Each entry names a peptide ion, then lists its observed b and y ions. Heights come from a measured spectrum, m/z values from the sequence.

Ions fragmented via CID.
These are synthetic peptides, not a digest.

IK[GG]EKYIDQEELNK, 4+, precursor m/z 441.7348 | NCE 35
(187.6235 1%) <y(3)++>
(243.1396 2%) <b(3)++>
(252.1448 1%) <y(4)++>
(261.1557 4%) <y(2)+>
(307.1870 3%) <b(4)++>
(316.6661 1%) <y(5)++>
(335.5186 3%) <b(7)+++>
(356.2292 1%) <b(2)+>
(374.2398 23%) <y(3)+>
(378.2047 14%) <b(8)+++>
(380.6954 2%) <y(6)++>
(388.7187 2%) <b(5)++>
(421.2190 41%) <b(9)+++>
(427.2225 1%) <y(10)+++>
(445.2607 2%) <b(6)++>
(464.2332 26%) <b(10)+++>
(485.2718 4%) <b(3)+>
(501.9278 1%) <b(11)+++>
(503.2824 100%) <y(4)+>
(539.9421 4%) <b(12)+++>
(550.9493 2%) <y(12)+++>
(566.8035 8%) <b(8)++>
(576.2826 1%) <y(9)++>
(631.3248 7%) <b(9)++>
(632.3250 11%) <y(5)+>
(695.8461 3%) <b(10)++>

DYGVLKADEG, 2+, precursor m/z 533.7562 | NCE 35
(205.0819 2%) <y(2)+>
(260.1241 1%) <y(5)++>
(279.0975 17%) <b(2)+>
(320.1089 2%) <y(3)+>
(336.1190 19%) <b(3)+>
(391.1460 4%) <y(4)+>
(394.7111 2%) <y(8)++>
(431.7189 2%) <b(8)++>
(435.1874 50%) <b(4)+>
(476.2427 10%) <y(9)++>
(496.2402 37%) <b(9)++>
(519.2409 21%) <y(5)+>
(548.2715 12%) <b(5)+>
(632.3250 100%) <y(6)+>
(676.3665 5%) <b(6)+>
(731.3934 7%) <y(7)+>
(747.4036 3%) <b(7)+>
(788.4149 53%) <y(8)+>
(862.4305 9%) <b(8)+>

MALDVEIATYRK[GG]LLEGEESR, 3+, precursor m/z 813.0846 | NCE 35
(262.1510 5%) <y(2)+>
(316.1689 6%) <b(3)+>
(391.1936 4%) <y(3)+>
(431.1959 13%) <b(4)+>
(466.7378 1%) <y(8)++>
(520.2361 5%) <y(4)+>
(530.2643 9%) <b(5)+>
(577.2576 36%) <y(5)+>
(587.8068 4%) <y(9)++>
(632.3237 4%) <b(11)++>
(659.3069 14%) <b(6)+>
(665.8573 20%) <y(10)++>
(706.3002 39%) <y(6)+>
(747.3890 27%) <y(11)++>
(753.3927 7%) <b(12)++>
(772.3909 15%) <b(7)+>
(797.9128 29%) <y(12)++>
(819.3843 35%) <y(7)+>
(833.4314 45%) <y(13)++>
(843.4280 10%) <b(8)+>
(866.4767 7%) <b(14)++>
(889.9734 44%) <y(14)++>
(930.9980 22%) <b(15)++>
(932.4683 15%) <y(8)+>
(944.4758 5%) <b(9)+>
(954.4947 58%) <y(15)++>
(959.5088 7%) <b(16)++>
(1024.0300 4%) <b(17)++>
(1061.5424 100%) <y(17)++>
(1088.5514 4%) <b(18)++>
(1107.5391 4%) <b(10)+>
(1118.0845 44%) <y(18)++>
(1132.0674 2%) <b(19)++>
(1153.6030 34%) <y(19)++>
(1174.6062 4%) <y(9)+>
(1263.6401 4%) <b(11)+>

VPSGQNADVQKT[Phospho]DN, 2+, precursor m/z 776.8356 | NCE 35
(248.0877 1%) <y(2)+>
(284.1605 3%) <b(3)+>
(341.1819 2%) <b(4)+>
(429.1017 2%) <y(3)+>
(469.2405 7%) <b(5)+>
(485.6975 1%) <y(8)++>
(542.7190 2%) <y(9)++>
(557.1967 22%) <y(4)+>
(562.7884 4%) <b(11)++>
(583.2834 9%) <b(6)+>
(606.7482 2%) <y(10)++>
(635.2590 4%) <y(11)++>
(653.2953 24%) <b(12)++>
(654.3206 15%) <b(7)+>
(678.7750 19%) <y(12)++>
(685.2552 10%) <y(5)+>
(710.8088 100%) <b(13)++>
(727.3014 15%) <y(13)++>
(769.3475 95%) <b(8)+>
(784.3237 8%) <y(6)+>
(868.4159 29%) <b(9)+>
(899.3506 14%) <y(7)+>
(970.3878 8%) <y(8)+>
(996.4745 37%) <b(10)+>
(1084.4307 5%) <y(9)+>
(1124.5695 55%) <b(11)+>
(1269.5107 4%) <y(11)+>
(1305.5835 1%) <b(12)+>
(1356.5427 3%) <y(12)+>

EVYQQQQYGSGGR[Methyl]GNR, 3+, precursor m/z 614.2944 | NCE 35
(229.1183 3%) <b(2)+>
(315.6751 5%) <y(6)++>
(346.1833 4%) <y(3)+>
(359.1912 4%) <y(7)++>
(387.7019 36%) <y(8)++>
(469.2336 30%) <y(9)++>
(520.2402 3%) <b(4)+>
(533.2629 36%) <y(10)++>
(597.2921 69%) <y(11)++>
(630.3430 11%) <y(6)+>
(648.2988 3%) <b(5)+>
(661.3214 100%) <y(12)++>
(717.3751 11%) <y(7)+>
(725.3507 43%) <y(13)++>
(776.3574 3%) <b(6)+>
(806.8824 62%) <y(14)++>

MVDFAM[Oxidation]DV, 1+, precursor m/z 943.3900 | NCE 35
(346.1431 6%) <b(3)+>
(380.1486 23%) <y(3)+>
(451.1857 19%) <y(4)+>
(493.2115 10%) <b(4)+>
(564.2487 25%) <b(5)+>
(598.2542 25%) <y(5)+>
(711.2841 54%) <b(6)+>
(713.2811 34%) <y(6)+>
(812.3495 1%) <y(7)+>
(826.3110 100%) <b(7)+>

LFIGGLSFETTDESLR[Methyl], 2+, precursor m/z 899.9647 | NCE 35
(261.1598 2%) <b(2)+>
(302.2187 2%) <y(2)+>
(374.2438 2%) <b(3)+>
(389.2507 4%) <y(3)+>
(431.2653 2%) <b(4)+>
(488.2867 12%) <b(5)+>
(518.2933 8%) <y(4)+>
(556.2669 5%) <y(9)++>
(601.3708 16%) <b(6)+>
(633.3203 11%) <y(5)+>
(656.3250 1%) <y(11)++>
(688.4028 7%) <b(7)+>
(713.3464 7%) <y(13)++>
(734.3679 17%) <y(6)+>
(769.8885 57%) <y(14)++>
(835.4713 45%) <b(8)+>
(843.4227 5%) <y(15)++>
(964.4582 58%) <y(8)+>
(1065.5615 5%) <b(10)+>
(1111.5266 55%) <y(9)+>
(1166.6093 2%) <b(11)+>
(1198.5586 100%) <y(10)+>
(1281.6361 6%) <b(12)+>
(1311.6427 12%) <y(11)+>
(1368.6642 17%) <y(12)+>
(1410.6787 3%) <b(13)+>
(1425.6857 34%) <y(13)+>
(1497.7108 1%) <b(14)+>
(1538.7697 5%) <y(14)+>
(1610.7948 2%) <b(15)+>